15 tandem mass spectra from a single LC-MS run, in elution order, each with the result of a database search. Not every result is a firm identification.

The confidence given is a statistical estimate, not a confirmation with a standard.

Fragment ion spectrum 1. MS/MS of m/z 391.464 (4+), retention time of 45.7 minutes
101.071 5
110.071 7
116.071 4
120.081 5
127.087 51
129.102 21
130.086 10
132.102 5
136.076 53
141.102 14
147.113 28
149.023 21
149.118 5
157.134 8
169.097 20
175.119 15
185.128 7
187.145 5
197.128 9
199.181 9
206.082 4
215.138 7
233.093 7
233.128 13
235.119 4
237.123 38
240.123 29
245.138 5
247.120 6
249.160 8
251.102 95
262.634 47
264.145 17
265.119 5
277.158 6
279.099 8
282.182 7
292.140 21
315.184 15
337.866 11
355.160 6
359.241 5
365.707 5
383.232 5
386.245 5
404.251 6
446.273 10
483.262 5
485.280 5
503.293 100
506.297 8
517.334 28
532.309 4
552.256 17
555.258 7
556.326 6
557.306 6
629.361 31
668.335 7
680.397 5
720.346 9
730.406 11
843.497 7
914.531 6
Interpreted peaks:
101.071 immonium Q
110.071 immonium H
129.102 y1-H2O
130.086 y1-NH3
136.076 immonium Y
147.113 y1
264.145 a2
282.182 int PAL
292.140 b2
315.184 y5^2
337.866 y9^3
355.160 int PEQ
365.707 y6^2
386.245 y3-NH3
506.297 y9^2
532.309 y4
552.256 b4
629.361 y5
720.346 b6
730.406 y6
843.497 y7
914.531 y8
Best match: PH(+57.02)PYPALTPEQKK
Certainty: unlikely
Lower-ranked matches: (+57.02)-PHPYPALTPEQKK (unlikely)
Same sequence; the site is what is uncertain.

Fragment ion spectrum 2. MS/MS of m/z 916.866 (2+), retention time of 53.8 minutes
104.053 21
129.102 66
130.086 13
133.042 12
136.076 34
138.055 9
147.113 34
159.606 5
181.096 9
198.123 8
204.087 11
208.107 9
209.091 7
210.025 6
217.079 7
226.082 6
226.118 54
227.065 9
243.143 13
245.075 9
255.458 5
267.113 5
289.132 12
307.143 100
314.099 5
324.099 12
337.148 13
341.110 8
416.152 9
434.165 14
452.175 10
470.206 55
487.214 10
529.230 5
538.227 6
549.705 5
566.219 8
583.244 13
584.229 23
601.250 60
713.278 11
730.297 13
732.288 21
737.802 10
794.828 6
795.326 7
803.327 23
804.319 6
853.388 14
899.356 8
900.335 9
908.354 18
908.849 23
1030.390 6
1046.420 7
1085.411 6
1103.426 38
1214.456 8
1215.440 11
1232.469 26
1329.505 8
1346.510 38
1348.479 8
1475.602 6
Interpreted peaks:
104.053 immonium M
129.102 y1-H2O
130.086 y1-NH3
133.042 immonium C(cam)
136.076 immonium Y
147.113 y1
217.079 a2
227.065 b2-H2O
243.143 int NK
245.075 b2
289.132 y2-H2O
307.143 y2
324.099 int YC(+57.02)
341.110 b3-H2O
470.206 y3
487.214 b4
583.244 b5-H2O
584.229 b5-NH3
601.250 b5
713.278 b6-NH3
730.297 b6
732.288 y5
737.802 y12^2
794.828 y13^2
795.326 y13^2 isotope
803.327 y6
900.335 y7-H2O
908.354 precursor-NH3^2
908.849 precursor-NH3^2 isotope
1030.390 b9
1046.420 y8
1085.411 y9-H2O
1103.426 y9
1214.456 b11-H2O
1215.440 b11-NH3
1232.469 b11
1329.505 y11-NH3
1346.510 y11
Best match: (+27.99)-SENKNEGQDAMMYC(+57.02)K
Certainty: likely
Lower-ranked matches: S(+27.99)ENKNEGQDAMMYC(+57.02)K (unlikely)
Same sequence; the site is what is uncertain.

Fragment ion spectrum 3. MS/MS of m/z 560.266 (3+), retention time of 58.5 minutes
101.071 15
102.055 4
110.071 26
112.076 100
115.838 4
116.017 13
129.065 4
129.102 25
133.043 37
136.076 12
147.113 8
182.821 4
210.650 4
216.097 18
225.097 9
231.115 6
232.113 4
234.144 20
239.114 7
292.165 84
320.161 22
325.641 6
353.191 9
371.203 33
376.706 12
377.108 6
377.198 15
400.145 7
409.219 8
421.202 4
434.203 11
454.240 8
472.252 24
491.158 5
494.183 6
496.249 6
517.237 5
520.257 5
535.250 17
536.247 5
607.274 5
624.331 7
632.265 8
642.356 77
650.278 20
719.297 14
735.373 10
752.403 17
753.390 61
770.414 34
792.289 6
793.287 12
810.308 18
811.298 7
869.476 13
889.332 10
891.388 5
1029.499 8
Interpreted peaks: none
Best match: unknown

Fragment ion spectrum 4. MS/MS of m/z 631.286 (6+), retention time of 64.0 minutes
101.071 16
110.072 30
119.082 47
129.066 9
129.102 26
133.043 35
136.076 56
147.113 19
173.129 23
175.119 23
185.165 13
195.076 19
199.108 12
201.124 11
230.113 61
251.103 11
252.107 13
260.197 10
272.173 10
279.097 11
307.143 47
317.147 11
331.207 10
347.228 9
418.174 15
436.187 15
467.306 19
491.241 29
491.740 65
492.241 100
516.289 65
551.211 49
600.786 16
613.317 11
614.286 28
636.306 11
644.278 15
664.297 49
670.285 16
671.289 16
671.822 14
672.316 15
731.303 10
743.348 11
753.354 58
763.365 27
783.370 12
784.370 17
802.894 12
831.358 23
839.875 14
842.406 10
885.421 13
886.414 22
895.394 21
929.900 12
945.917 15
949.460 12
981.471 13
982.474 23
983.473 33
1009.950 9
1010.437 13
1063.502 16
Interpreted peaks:
101.071 immonium Q
110.072 immonium H
129.102 y1-H2O
133.043 immonium C(cam)
136.076 immonium Y
147.113 y1
230.113 b2
307.143 y2
317.147 b3
418.174 y3-H2O
436.187 y3
492.241 int QSIY
551.211 y4
600.786 y10^2
636.306 y11^2
664.297 y5
671.822 y12^2
753.354 y13^2
763.365 y6
802.894 y14^2
945.917 b16^2
949.460 y8
1009.950 b17^2
1063.502 y9
Best match: TQSIYDDKNHRESNSN(+0.98)QC(+57.02)VYAAHNSVVIDEC(+57.02)K
Certainty: unlikely
Lower-ranked matches: TQSIYDDKNHRESN(+0.98)SNQC(+57.02)VYAAHNSVVIDEC(+57.02)K (unlikely); TQSIYDDKN(+0.98)HRESNSNQC(+57.02)VYAAHNSVVIDEC(+57.02)K (unlikely)
Same sequence; the site is what is uncertain.

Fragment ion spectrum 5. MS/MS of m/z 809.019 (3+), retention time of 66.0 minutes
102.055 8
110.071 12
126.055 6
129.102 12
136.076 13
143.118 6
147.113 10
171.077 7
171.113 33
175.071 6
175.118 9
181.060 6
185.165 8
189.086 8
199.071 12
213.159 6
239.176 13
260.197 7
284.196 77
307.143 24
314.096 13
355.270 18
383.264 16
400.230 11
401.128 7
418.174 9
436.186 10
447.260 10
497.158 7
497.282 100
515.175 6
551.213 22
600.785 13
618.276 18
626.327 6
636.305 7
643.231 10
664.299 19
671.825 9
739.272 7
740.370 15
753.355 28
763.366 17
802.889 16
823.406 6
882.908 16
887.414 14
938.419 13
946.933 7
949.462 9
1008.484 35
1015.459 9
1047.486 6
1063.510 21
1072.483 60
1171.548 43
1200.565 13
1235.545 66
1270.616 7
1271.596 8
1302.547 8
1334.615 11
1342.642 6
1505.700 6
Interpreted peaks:
102.055 a1
110.071 immonium H
129.102 y1-H2O
136.076 immonium Y
147.113 y1
189.086 a2
199.071 b2-H2O
307.143 y2
314.096 b3-H2O
401.128 b4-H2O
418.174 y3-H2O
436.186 y3
515.175 b5-H2O
551.213 y4
600.785 y10^2
636.305 y11^2
643.231 b6-H2O
664.299 y5
671.825 y12^2
753.355 y13^2
763.366 y6
802.889 y14^2
882.908 y15^2
938.419 y16-NH3^2
946.933 y16^2
949.462 y8
1063.510 y9
1200.565 y10
1271.596 y11
1342.642 y12
1505.700 y13
Best match: ESN(+0.98)SNQC(+57.02)VYAAHNSVVIDEC(+57.02)K
Certainty: confident
Explained intensity: 37%; Bonds covered: 15 of 20

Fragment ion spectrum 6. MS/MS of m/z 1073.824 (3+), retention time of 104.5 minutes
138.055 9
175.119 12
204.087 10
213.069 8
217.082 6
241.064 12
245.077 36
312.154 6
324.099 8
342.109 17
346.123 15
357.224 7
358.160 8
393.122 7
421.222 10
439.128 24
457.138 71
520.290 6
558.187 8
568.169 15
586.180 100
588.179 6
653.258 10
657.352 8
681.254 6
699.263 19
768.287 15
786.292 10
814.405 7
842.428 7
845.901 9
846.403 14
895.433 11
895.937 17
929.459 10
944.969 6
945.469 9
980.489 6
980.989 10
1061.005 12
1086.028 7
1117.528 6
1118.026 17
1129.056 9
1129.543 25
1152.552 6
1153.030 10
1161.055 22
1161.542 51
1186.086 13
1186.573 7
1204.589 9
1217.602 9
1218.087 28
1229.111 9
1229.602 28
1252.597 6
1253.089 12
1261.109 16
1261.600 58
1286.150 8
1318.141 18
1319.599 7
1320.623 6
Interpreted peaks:
175.119 y1
213.069 a2
217.082 int TD
241.064 b2
245.077 int DE
324.099 b3-H2O
342.109 b3
346.123 int TDE
357.224 y3-CH4SO
358.160 int DEL
421.222 y3
439.128 b4-H2O
457.138 b4
520.290 y4
558.187 a5
568.169 b5-H2O
586.180 b5
657.352 y5
681.254 b6-H2O
699.263 b6
768.287 b7-H2O
786.292 b7
842.428 y7
845.901 y14^2
846.403 y14^2 isotope
895.433 y15^2
895.937 y15^2 isotope
929.459 y8
944.969 y16^2
945.469 y16^2 isotope
980.489 y17^2
980.989 y17^2 isotope
1117.528 y19^2
1186.573 y10-H2O
1204.589 y10
1252.597 y22-NH3^2
1253.089 y22-NH3^2 isotope
1261.109 y22^2
Best match: C(+39.99)PTDELSLSNC(+57.02)AVVNEKDFQSGQHVM(+15.99)VR
Certainty: likely

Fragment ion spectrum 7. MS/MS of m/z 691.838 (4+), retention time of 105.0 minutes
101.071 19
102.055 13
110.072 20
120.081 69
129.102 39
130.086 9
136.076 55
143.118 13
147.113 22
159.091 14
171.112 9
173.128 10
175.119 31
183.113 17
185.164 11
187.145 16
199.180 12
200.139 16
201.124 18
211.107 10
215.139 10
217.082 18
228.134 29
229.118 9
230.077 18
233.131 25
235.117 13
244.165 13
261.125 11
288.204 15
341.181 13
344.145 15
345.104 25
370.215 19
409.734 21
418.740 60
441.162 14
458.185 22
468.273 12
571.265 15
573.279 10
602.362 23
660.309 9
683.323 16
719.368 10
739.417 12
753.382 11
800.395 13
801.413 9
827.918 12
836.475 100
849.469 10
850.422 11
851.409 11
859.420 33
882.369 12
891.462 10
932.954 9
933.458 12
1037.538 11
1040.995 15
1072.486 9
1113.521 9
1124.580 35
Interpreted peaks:
102.055 immonium E
110.072 immonium H
120.081 immonium F
129.102 y1-H2O
130.086 y1-NH3
147.113 y1
173.128 int IS-CO
183.113 int IS-H2O
200.139 a2
201.124 int IS
211.107 b2-NH3
217.082 int SE
228.134 b2
229.118 int DL
230.077 int ND
235.117 int PH
244.165 y2
341.181 int PDK
344.145 int DDL
345.104 int NDD
370.215 y6^2
409.734 y7-H2O^2
418.740 y7^2
441.162 b4-NH3
458.185 b4
468.273 y8^2
571.265 b5
573.279 y15^3
602.362 y5
739.417 y6
753.382 y13^2
836.475 y7
850.422 y15-H2O^2
859.420 y15^2
932.954 y16^2
933.458 y16^2 isotope
1040.995 y18^2
Best match: INDDLISEFPDKFGSC(+47.98)VPHTTRPK
Certainty: probable
Explained intensity: 65%; Bonds covered: 13 of 23

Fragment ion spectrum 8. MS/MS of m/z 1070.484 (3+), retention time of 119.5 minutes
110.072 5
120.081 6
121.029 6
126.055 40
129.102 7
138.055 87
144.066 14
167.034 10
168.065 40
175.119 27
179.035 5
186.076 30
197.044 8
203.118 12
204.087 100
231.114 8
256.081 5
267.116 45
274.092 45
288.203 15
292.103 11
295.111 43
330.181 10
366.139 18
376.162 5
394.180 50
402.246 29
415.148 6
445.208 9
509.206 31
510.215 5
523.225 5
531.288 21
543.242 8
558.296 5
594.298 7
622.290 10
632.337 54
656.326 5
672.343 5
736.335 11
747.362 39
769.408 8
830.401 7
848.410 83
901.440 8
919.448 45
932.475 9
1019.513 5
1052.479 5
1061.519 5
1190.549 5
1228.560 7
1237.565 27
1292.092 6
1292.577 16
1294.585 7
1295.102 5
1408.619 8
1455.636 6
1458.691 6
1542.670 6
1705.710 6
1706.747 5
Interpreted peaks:
110.072 immonium H
120.081 immonium F
175.119 y1
231.114 b2-CH4SO
267.116 a2
288.203 y2
295.111 b2
330.181 b3-CH4SO
394.180 b3
402.246 y3
415.148 int PDSD
445.208 b4-CH4SO
509.206 b4
531.288 y4
543.242 int PDSDK
558.296 b5-CH4SO
594.298 a5
622.290 b5
632.337 y5
656.326 int PDSDKI
736.335 b6
747.362 y6
830.401 y7-H2O
848.410 y7
901.440 y8-H2O
919.448 y8
1228.560 y21-H2O^2
1237.565 y21^2
1294.585 y22^2
1705.710 y14
Best match: M(+15.99)FVDLNPDSDKIIYSHFTC(+47.98)ATDTENIR
Certainty: probable
Explained intensity: 53%; Bonds covered: 14 of 26

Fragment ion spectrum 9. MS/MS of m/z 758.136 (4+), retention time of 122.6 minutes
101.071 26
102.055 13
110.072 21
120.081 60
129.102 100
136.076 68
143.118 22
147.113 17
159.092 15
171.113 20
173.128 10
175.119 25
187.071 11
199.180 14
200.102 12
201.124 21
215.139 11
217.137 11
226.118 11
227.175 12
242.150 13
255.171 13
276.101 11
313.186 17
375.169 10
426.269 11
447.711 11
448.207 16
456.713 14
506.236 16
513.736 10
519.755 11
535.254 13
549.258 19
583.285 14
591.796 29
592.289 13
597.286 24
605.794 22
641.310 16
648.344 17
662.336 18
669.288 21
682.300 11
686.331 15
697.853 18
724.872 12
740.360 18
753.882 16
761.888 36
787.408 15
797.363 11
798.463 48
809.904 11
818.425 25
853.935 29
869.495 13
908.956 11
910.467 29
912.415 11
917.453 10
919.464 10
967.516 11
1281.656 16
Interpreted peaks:
101.071 immonium Q
102.055 a1
120.081 immonium F
129.102 y1-H2O
147.113 y1
159.092 immonium W
597.286 y10-NH3^2
605.794 y10^2
761.888 y13^2
809.904 y14-NH3^2
818.425 y14^2
917.453 y16-NH3^2
Best match: EWTNEVFSLATNLLAQNMSRDAFLEK as its M+2 isotope
Certainty: possible

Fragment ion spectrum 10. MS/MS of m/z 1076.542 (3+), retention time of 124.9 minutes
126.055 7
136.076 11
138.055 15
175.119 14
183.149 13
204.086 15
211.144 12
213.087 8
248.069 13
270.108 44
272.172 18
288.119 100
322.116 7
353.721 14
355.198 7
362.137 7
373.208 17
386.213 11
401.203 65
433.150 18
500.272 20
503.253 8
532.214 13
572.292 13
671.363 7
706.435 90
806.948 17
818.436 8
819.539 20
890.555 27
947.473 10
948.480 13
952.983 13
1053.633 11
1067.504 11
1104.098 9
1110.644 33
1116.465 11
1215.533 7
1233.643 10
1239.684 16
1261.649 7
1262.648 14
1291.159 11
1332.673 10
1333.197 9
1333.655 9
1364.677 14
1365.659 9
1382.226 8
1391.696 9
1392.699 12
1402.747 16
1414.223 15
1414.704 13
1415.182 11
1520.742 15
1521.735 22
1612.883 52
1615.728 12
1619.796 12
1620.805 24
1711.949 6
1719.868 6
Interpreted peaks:
136.076 immonium Y
175.119 y1
183.149 int PI-CO
211.144 int PI
213.087 b2-H2O
270.108 b3-H2O
288.119 b3
353.721 y6^2
362.137 int VM(+15.99)D
373.208 a4
401.203 b4
500.272 b5
503.253 int PIYE
706.435 y6
806.948 y14^2
890.555 y8
1104.098 y20^2
1110.644 y10
1233.643 y23^2
1239.684 y11
1291.159 y24^2
1332.673 y25-CH4SO^2
1364.677 y25^2
1402.747 y12
1612.883 y14
1615.728 b16
1711.949 y15
Best match: (+27.99)-TTGIVM(+15.99)DSGDGVTHTVPIYEGYALPHAILR
Certainty: probable
Explained intensity: 60%; Bonds covered: 14 of 29

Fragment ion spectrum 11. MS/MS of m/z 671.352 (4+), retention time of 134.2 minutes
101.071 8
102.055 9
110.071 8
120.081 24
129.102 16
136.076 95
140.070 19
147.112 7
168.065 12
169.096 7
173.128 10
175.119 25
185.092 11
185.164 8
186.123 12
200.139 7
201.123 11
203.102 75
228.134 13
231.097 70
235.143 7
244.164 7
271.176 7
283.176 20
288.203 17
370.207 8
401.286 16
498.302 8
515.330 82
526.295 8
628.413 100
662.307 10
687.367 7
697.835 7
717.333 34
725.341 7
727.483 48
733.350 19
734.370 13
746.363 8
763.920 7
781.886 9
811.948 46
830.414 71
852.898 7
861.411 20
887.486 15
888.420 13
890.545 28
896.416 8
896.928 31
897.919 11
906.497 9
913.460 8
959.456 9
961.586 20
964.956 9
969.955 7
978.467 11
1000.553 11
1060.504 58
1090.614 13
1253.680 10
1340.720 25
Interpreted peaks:
102.055 immonium E
120.081 immonium F
136.076 immonium Y
173.128 int IS-CO
175.119 y1
200.139 int LN-CO
201.123 int IS
203.102 a2
228.134 int LN
231.097 b2
271.176 y2-NH3
283.176 int PK(+57.02)
288.203 y2
370.207 int PK(+57.02)S
401.286 y3
498.302 y4-NH3
515.330 y4
628.413 y5
727.483 y6
733.350 int PK(+57.02)SYEA
811.948 y13^2
852.898 b14-NH3^2
861.411 b14^2
888.420 b15-NH3^2
890.545 y7
896.928 b15^2
961.586 y8
969.955 b16-NH3^2
978.467 b16^2
1060.504 b9
1253.680 y10
1340.720 y11
Best match: TEISFRPNDPK(+57.02)SYEAYVLNIIR
Certainty: likely

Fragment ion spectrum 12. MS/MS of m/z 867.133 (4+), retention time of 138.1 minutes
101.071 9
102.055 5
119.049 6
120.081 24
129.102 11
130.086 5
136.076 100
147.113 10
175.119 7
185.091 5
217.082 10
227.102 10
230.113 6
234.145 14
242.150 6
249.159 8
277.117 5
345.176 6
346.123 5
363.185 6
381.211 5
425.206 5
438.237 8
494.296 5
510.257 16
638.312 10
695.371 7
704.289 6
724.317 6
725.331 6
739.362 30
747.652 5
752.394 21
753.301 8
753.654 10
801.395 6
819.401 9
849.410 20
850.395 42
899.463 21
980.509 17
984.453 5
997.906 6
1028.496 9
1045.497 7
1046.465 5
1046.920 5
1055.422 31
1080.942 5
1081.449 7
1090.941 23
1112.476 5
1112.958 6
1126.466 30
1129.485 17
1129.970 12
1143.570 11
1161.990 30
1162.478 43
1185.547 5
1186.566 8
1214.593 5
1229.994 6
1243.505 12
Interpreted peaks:
101.071 immonium Q
102.055 immonium E
120.081 immonium F
129.102 y1-H2O
130.086 y1-NH3
136.076 immonium Y
147.113 y1
185.091 b2
217.082 int ES
227.102 int PE
230.113 int QT
234.145 y2
242.150 int IQ
277.117 int FE
345.176 y3-H2O
363.185 y3
381.211 b4-H2O
425.206 y7-H2O^2
494.296 b5-H2O
510.257 y4
638.312 y5
739.362 y6
801.395 b7-H2O
819.401 b7
849.410 y7-H2O
850.395 y7-NH3
980.509 y8
1045.497 b9
1080.942 y19^2
1081.449 y19^2 isotope
1129.485 y20^2
1143.570 y9
1214.593 y10
Best match: SPLTIC(+57.02)FPEYPGSNTYEDAAAYIQTQFESK with a calcium ion in place of two protons (+37.947 Da) (unlocalised)
Certainty: possible

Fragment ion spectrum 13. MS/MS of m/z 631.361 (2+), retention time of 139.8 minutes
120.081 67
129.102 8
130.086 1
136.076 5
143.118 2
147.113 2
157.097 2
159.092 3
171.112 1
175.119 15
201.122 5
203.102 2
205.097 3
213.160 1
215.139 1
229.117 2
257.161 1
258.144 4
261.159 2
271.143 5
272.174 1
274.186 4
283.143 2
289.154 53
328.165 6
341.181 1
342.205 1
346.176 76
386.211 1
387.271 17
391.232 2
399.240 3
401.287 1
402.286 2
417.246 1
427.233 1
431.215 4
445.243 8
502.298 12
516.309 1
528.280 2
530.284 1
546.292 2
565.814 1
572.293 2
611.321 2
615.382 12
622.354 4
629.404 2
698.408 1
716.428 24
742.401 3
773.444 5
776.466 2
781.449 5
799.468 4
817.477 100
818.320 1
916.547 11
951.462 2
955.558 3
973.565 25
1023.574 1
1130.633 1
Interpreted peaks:
120.081 immonium F
129.102 int GV-CO
157.097 int GV
175.119 y1
201.122 int VT
203.102 int TT
205.097 int FG
213.160 int IV
215.139 int TL
229.117 int LD
257.161 y2-NH3
258.144 int GVT
261.159 a2
271.143 b2-H2O
274.186 y2
289.154 b2
328.165 b3-H2O
342.205 int LDI
346.176 b3
387.271 y3
417.246 a4
427.233 b4-H2O
431.215 int TTLD
445.243 b4
502.298 y4
528.280 b5-H2O
546.292 b5
615.382 y5
622.354 precursor-H2O^2
716.428 y6
799.468 y7-H2O
817.477 y7
916.547 y8
955.558 y9-H2O
973.565 y9
Best match: (+27.99)-IFGVTTLDIVR
Certainty: likely

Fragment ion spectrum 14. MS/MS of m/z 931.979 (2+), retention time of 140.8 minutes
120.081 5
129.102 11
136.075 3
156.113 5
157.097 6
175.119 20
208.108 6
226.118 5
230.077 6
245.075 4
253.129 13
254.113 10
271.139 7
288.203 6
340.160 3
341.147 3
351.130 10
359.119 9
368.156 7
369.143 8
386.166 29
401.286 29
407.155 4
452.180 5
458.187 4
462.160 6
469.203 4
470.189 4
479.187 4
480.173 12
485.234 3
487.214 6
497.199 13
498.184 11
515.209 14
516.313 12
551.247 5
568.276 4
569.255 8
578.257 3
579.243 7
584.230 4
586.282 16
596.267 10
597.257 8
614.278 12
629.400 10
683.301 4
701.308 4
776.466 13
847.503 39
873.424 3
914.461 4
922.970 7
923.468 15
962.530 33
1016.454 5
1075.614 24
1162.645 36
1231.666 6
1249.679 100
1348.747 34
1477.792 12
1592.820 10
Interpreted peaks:
120.081 immonium F
129.102 a1
157.097 b1
175.119 y1
230.077 int ND
245.075 int DE
253.129 b2-H2O
254.113 b2-NH3
271.139 b2
288.203 y2
359.119 int NDE
368.156 b3-H2O
369.143 b3-NH3
386.166 b3
401.286 y3
458.187 int NDEV
487.214 a4
497.199 b4-H2O
498.184 b4-NH3
515.209 b4
516.313 y4
586.282 a5
596.267 b5-H2O
597.257 b5-NH3
614.278 b5
629.400 y5
683.301 b6-H2O
701.308 b6
776.466 y6
847.503 y7
922.970 precursor-H2O^2
923.468 precursor-NH3^2
962.530 y8
1016.454 b9
1075.614 y9
1162.645 y10
1231.666 y11-H2O
1249.679 y11
1348.747 y12
1477.792 y13
1592.820 y14
Best match: (+27.99)-KNDEVSSLDAFLDLIR
Certainty: probable
Explained intensity: 85%; Bonds covered: 15 of 15

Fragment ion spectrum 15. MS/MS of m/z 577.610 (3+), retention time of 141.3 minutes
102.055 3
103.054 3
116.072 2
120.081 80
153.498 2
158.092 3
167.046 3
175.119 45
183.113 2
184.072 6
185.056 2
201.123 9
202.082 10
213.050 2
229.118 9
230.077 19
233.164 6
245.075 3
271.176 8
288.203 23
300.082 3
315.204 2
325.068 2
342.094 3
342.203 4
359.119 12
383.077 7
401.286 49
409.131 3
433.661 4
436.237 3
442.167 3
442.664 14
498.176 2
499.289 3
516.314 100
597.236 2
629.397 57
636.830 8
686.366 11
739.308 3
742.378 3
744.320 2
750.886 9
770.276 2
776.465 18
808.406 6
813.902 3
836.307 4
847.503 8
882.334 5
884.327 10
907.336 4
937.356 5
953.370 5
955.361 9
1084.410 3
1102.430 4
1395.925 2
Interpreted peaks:
102.055 immonium E
120.081 immonium F
158.092 y1-NH3
175.119 y1
183.113 int SL-H2O
201.123 int SL
202.082 a2
213.050 b2-NH3
229.118 int EV
230.077 b2
245.075 int DE
271.176 y2-NH3
288.203 y2
315.204 y5^2
342.094 b3-NH3
342.203 int LDL
359.119 b3
401.286 y3
499.289 y4-NH3
516.314 y4
629.397 y5
742.378 y13-H2O^2
776.465 y6
847.503 y7
884.327 b8
937.356 b9-H2O
955.361 b9
1084.410 b10-H2O
1102.430 b10
Best match: NDEVSSLDAFLDLIR and an aluminium ion in place of three protons (+23.958 Da), position not fixed by the fragments
Certainty: probable

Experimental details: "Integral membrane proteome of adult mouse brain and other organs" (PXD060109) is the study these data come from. The sample under study is from Mus musculus. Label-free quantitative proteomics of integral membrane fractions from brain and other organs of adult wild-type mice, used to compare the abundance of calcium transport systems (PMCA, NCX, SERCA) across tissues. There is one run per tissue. Experimental condition: genotype: wild type; material: forebrain; extract: integral membrane fraction (carbonate-extracted); time: adult. Proteins were digested with trypsin.